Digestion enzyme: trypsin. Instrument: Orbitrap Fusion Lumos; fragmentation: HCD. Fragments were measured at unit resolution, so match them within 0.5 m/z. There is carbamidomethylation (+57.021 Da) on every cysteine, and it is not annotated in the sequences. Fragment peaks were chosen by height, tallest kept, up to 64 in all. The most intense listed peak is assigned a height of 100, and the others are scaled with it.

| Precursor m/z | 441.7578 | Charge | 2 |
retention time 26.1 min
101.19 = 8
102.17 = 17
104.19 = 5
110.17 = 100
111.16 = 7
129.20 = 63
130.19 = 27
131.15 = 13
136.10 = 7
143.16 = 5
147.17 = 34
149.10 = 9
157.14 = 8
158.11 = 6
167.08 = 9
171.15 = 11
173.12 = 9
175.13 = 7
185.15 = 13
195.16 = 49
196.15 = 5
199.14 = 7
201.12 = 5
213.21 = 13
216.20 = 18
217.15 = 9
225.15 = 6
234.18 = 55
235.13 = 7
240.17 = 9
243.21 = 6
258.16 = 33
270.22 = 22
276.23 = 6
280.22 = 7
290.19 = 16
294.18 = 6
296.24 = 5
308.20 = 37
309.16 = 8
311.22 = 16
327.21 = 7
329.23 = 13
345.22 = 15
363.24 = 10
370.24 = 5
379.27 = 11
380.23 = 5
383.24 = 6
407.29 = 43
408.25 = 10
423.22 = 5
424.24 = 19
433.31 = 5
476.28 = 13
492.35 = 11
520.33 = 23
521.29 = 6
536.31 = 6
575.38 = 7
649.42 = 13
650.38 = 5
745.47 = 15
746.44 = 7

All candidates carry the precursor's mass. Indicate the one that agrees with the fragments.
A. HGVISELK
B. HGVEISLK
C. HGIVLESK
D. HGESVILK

Candidate C.

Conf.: almost certain, 99%
Assigned peaks: 147.17 (y1), 234.18 (y2), 363.24 (y3), 476.28 (y4), 575.38 (y5), 745.47 (y7), 195.16 (b2), 308.20 (b3), 407.29 (b4), 520.33 (b5), 649.42 (b6), 129.20 (y1-H2O), 216.20 (y2-H2O), 290.19 (b3-H2O), 167.08 (a2), 280.22 (a3), 379.27 (a4), 492.35 (a5), 345.22 (y3-H2O or y6++), 408.25 (b4 isotope), 521.29 (b5 isotope), 650.38 (b6 isotope), 746.44 (y7 isotope)